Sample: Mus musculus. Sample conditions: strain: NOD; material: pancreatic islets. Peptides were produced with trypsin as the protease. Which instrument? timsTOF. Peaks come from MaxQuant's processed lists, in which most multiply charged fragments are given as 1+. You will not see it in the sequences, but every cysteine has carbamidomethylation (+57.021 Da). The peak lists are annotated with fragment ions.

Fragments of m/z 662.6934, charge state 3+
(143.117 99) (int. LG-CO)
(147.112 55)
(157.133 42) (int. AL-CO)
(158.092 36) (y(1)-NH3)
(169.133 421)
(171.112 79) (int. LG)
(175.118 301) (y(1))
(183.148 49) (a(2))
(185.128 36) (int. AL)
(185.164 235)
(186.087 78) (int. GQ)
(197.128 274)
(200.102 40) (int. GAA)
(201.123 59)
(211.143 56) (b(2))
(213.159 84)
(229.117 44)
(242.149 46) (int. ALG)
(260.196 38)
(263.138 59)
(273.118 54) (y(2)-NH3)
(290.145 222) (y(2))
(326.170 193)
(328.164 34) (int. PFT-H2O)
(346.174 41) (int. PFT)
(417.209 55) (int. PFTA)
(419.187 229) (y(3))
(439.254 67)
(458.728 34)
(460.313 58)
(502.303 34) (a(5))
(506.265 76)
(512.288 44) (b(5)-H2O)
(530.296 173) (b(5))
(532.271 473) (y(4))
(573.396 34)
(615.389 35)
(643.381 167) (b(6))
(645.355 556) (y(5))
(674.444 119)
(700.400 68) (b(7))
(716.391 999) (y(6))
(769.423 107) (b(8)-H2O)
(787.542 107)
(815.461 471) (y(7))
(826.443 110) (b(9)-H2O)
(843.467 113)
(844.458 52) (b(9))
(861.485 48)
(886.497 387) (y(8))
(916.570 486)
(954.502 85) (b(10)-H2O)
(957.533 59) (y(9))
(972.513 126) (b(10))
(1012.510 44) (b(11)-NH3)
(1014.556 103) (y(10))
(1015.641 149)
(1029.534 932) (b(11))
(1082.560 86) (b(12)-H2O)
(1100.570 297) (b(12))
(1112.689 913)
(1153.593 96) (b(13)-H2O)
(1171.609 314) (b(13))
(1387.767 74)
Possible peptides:
- LPFTALGSGQGAAVALLEDR (99%)
Modifications: none
Monoisotopic mass: 1985.0582 Da
Precursor mass error: +0.1 ppm
Share of listed intensity explained: 66%
Cleavages seen: 15 of 19
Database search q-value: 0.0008
Observed mass: 1985.058 Da